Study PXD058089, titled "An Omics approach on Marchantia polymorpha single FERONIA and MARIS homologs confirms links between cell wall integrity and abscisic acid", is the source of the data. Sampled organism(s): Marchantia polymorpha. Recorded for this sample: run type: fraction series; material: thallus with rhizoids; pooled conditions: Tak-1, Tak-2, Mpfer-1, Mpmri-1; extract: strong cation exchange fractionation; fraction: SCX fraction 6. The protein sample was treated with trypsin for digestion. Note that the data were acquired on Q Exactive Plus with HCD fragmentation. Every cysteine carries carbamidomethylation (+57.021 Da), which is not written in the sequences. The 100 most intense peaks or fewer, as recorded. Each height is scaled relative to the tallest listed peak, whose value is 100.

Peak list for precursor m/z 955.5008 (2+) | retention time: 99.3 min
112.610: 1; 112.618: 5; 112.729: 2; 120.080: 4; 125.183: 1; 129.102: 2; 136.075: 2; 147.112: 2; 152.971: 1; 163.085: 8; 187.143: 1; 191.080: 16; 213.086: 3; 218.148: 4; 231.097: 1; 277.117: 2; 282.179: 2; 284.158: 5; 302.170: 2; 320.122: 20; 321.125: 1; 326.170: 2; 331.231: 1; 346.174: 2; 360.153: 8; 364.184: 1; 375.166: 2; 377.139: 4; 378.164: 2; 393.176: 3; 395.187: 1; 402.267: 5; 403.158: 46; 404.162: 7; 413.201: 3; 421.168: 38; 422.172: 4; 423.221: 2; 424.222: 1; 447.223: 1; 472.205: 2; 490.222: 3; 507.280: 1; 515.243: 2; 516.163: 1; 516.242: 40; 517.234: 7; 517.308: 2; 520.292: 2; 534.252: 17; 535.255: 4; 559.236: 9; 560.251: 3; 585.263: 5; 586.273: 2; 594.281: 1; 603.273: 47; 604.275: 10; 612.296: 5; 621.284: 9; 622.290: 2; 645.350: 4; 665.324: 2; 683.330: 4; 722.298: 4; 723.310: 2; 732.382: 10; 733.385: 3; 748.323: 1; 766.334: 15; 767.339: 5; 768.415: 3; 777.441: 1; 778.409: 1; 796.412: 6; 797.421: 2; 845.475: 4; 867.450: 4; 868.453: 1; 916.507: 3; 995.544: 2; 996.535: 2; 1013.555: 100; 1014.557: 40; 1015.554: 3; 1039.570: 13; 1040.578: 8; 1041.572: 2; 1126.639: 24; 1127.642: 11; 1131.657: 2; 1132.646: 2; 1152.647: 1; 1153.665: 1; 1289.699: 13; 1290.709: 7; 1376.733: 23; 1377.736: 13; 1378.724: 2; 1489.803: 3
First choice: (carb)-FETLSYLPALSQDALAK
Certainty: 0.90
Calculated monoisotopic mass: 1908.9833 Da | Matched intensity: 80% | Cleavages seen: 14 of 16 | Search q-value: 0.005 | Order not shown by the fragments: A9-L10, Q12-D13
Annotation:
- 1013.56: y10
- 603.27: b5-H2O
- 403.16: b3-H2O
- 1014.56: y10 isotope
- 516.24: b4-H2O
- 421.17: b3
- 1126.64: y11
- 1376.73: y13
- 320.12: b2
- 534.25: b4
- 191.08: b1
- 766.33: b6-H2O
- 1289.70: y12
- 1377.74: y13 isotope
- 1127.64: y11 isotope
- 604.28: b5-H2O isotope
- 732.38: y7
- 621.28: b5
- 163.09: a1
- 1290.71: y12 isotope
- 404.16: b3-H2O isotope
- 612.30: int PALSQD
- 284.16: int TLS-H2O
- 767.34: b6-H2O isotope
- 402.27: y4
- 120.08: immonium F
- 422.17: b3 isotope
- 218.15: y2
- 535.26: b4 isotope
- 645.35: y6
- 1015.55: y10 2nd isotope
- 393.18: a3
- 916.51: y9
- 213.09: int ET-H2O
- 733.39: y7 isotope
- 1489.80: y14
- 302.17: int TLS
- 622.29: b5 isotope
- 129.10: y1-H2O
- 995.54: y10-H2O
- 147.11: y1
- 282.18: int LPA
- 996.54: y10-NH3
- 346.17: int LSY-H2O
- 136.08: immonium Y
- 331.23: y3
- 321.13: b2 isotope
- 364.18: int LSY
- 507.28: y10 2+
- 231.10: int ET